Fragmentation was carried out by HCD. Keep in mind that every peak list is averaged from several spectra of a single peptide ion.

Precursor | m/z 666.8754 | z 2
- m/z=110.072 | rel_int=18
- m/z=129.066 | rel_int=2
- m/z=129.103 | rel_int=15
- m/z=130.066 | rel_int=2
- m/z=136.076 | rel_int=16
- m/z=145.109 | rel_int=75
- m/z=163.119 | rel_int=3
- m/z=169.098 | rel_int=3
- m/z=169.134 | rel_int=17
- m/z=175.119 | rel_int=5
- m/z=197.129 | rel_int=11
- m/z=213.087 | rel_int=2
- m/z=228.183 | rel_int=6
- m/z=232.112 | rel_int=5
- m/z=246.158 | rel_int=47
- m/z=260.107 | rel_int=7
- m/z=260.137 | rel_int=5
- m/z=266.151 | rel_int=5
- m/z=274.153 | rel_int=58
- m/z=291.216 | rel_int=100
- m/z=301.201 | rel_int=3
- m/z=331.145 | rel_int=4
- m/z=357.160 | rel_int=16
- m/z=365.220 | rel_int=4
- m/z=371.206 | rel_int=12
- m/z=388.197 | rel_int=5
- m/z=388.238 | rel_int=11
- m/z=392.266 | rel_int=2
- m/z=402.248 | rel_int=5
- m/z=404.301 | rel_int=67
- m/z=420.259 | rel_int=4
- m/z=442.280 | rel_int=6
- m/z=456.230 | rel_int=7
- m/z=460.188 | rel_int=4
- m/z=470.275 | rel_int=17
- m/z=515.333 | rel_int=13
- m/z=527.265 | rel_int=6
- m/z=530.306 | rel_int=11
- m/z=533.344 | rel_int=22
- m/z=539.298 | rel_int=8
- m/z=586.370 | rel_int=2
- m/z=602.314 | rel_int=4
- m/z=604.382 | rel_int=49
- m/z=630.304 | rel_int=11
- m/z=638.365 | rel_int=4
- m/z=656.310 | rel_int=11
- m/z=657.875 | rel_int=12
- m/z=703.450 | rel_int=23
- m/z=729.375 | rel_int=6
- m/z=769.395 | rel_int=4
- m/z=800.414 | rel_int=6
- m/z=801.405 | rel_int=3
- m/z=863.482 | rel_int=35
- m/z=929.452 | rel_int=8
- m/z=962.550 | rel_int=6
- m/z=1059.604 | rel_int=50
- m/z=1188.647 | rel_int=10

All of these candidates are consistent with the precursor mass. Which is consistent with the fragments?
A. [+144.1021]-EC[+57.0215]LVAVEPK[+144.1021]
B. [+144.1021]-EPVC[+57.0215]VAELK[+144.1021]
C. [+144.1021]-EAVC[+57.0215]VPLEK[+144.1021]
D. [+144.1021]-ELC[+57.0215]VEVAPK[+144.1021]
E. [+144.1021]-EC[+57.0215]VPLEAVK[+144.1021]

Answer: B
In terms of matched b and y ions, the counts are 4 for A, 16 for B, 7 for C, 4 for D and 6 for E.

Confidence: very high
Peaks accounted for: whole tag (145.109), internal PV-CO (169.134), internal PV (197.129), internal VC[+57.0215]-CO (232.112), a1 (246.158), internal VC[+57.0215] (260.107), b1 (274.153), y1 (291.216), internal C[+57.0215]VA (331.145), internal PVC[+57.0215] (357.160), b2 (371.206), y2 (404.301), a3 (442.280), internal PVC[+57.0215]V (456.230), internal C[+57.0215]VAE (460.188), b3 (470.275), y3-H2O (515.333), internal PVC[+57.0215]VA (527.265), y8 2+ (530.306), y3 (533.344), y4-H2O (586.370), a4 (602.314), y4 (604.382), b4 (630.304), internal PVC[+57.0215]VAE (656.310), parent-H2O 2+ (657.875), y5 (703.450), b5 (729.375), b6 (800.414), b6 isotope (801.405), y6 (863.482), b7 (929.452), y7 (962.550), y8 (1059.604)